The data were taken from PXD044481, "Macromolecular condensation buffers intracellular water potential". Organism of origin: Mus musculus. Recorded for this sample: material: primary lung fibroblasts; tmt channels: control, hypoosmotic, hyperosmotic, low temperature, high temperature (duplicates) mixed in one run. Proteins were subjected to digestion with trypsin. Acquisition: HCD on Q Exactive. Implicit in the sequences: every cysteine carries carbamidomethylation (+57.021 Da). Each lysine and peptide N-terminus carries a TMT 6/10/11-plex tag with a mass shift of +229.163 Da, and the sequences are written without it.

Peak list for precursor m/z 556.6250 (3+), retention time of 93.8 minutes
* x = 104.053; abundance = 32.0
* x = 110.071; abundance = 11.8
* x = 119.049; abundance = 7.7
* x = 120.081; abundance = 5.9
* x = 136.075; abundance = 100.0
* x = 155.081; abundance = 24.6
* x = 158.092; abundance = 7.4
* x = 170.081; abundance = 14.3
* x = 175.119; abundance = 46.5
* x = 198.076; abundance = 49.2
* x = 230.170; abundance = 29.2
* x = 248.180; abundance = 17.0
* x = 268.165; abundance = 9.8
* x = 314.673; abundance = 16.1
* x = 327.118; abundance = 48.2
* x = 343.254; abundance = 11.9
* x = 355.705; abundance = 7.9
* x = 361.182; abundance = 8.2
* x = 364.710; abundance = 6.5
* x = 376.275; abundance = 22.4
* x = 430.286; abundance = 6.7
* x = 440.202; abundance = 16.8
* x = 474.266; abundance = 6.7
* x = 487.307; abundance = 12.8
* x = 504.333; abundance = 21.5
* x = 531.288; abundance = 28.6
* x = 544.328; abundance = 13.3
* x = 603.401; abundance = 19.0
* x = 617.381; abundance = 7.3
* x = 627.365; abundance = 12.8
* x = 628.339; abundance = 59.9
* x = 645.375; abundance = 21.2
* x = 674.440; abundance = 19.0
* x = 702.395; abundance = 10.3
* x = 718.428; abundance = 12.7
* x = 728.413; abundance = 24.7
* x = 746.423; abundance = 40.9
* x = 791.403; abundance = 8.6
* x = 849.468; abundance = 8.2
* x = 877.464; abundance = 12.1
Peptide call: LSGGTTMYPGIADR
Match confidence: 50%
Alternatives: LSGGTTMYPGLADR (50%)
The I/L forms fit the peaks equally well.
Measured neutral mass: 1666.853 Da
Peak identities for the leading candidate:
* x = 104.053; abundance = 32.0; annotation = M immonium
* x = 110.071; abundance = 11.8; annotation = ?
* x = 119.049; abundance = 7.7; annotation = ?
* x = 120.081; abundance = 5.9; annotation = ?
* x = 136.075; abundance = 100.0; annotation = Y immonium
* x = 155.081; abundance = 24.6; annotation = internal PG
* x = 158.092; abundance = 7.4; annotation = y(1)-NH3
* x = 170.081; abundance = 14.3; annotation = ?
* x = 175.119; abundance = 46.5; annotation = y(1)
* x = 198.076; abundance = 49.2; annotation = ?
* x = 230.170; abundance = 29.2; annotation = tag ion
* x = 248.180; abundance = 17.0; annotation = ?
* x = 268.165; abundance = 9.8; annotation = internal PGI
* x = 314.673; abundance = 16.1; annotation = y(6)^2+
* x = 327.118; abundance = 48.2; annotation = ?
* x = 343.254; abundance = 11.9; annotation = b(1)
* x = 355.705; abundance = 7.9; annotation = ?
* x = 361.182; abundance = 8.2; annotation = y(3)
* x = 364.710; abundance = 6.5; annotation = ?
* x = 376.275; abundance = 22.4; annotation = ?
* x = 430.286; abundance = 6.7; annotation = b(2)
* x = 440.202; abundance = 16.8; annotation = ?
* x = 474.266; abundance = 6.7; annotation = y(4)
* x = 487.307; abundance = 12.8; annotation = b(3)
* x = 504.333; abundance = 21.5; annotation = ?
* x = 531.288; abundance = 28.6; annotation = y(5)
* x = 544.328; abundance = 13.3; annotation = b(4)
* x = 603.401; abundance = 19.0; annotation = ?
* x = 617.381; abundance = 7.3; annotation = a(5)
* x = 627.365; abundance = 12.8; annotation = b(5)-H2O
* x = 628.339; abundance = 59.9; annotation = y(6)
* x = 645.375; abundance = 21.2; annotation = b(5)
* x = 674.440; abundance = 19.0; annotation = ?
* x = 702.395; abundance = 10.3; annotation = ?
* x = 718.428; abundance = 12.7; annotation = a(6)
* x = 728.413; abundance = 24.7; annotation = b(6)-H2O
* x = 746.423; abundance = 40.9; annotation = b(6)
* x = 791.403; abundance = 8.6; annotation = y(7)
* x = 849.468; abundance = 8.2; annotation = a(7)
* x = 877.464; abundance = 12.1; annotation = b(7)